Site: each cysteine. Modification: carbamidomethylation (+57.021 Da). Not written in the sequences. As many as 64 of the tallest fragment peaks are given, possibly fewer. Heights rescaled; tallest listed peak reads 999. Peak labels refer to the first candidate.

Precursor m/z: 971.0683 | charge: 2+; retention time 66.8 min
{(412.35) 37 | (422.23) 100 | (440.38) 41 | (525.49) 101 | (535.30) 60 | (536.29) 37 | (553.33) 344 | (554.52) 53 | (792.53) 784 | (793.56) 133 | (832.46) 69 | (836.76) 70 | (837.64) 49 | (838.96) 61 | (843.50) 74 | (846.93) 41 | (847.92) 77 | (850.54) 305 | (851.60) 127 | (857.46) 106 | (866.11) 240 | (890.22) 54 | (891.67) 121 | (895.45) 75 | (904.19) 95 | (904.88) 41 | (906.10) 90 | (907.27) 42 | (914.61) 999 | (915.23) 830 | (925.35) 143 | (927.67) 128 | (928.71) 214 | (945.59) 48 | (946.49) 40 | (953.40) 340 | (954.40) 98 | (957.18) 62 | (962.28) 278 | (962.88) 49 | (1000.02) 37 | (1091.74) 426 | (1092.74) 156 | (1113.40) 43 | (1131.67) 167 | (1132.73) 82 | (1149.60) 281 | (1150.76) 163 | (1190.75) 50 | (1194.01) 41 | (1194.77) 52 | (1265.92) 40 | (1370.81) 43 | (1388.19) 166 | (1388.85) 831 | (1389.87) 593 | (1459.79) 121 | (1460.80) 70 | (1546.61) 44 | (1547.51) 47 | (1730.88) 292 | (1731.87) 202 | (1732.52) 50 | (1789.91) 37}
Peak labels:
792.53,y8
891.67,y9
1091.74,y11
1190.75,y12
1388.85,y14
1459.79,y15
1730.88,y18
866.11,y18++
914.61,y19++
553.33,b6
850.54,b9
1149.60,b12
1370.81,y14-H2O
535.30,b6-H2O
832.46,b9-H2O
945.59,b10-H2O
1131.67,b12-H2O
962.28,precursor-H2O++
554.52,b6 iso1
793.56,y8 iso1
851.60,b9 iso1
1092.74,y11 iso1
1132.73,b12-H2O iso1
1150.76,b12 iso1
1389.87,y14 iso1
1460.80,y15 iso1
1731.87,y18 iso1
Proposed peptide: IPPSSAPTVLSVPAGTTIVK(+6.02) [0.90]
Molecular formula: C82[13C]6H151N21O27 | Theoretical neutral mass: 1940.1290 Da | Matched intensity: 66% | Bond coverage: 8 of 19 | Protein match: Host cell factor 1 (Hcfc1, Q61191) | Location: 559-578 | Species: Mus musculus | Neutral mass: 1940.122 Da

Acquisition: Taxon: Mus musculus. Experimental condition: strain: TtT/GF; material: cultured cells; silac mix: vehicle (light) and TGFβ (heavy); fraction: fraction 23. Proteolytic enzyme: trypsin. Instrument used: LTQ Orbitrap. Fragment masses are of low resolution, good to about 0.5 m/z.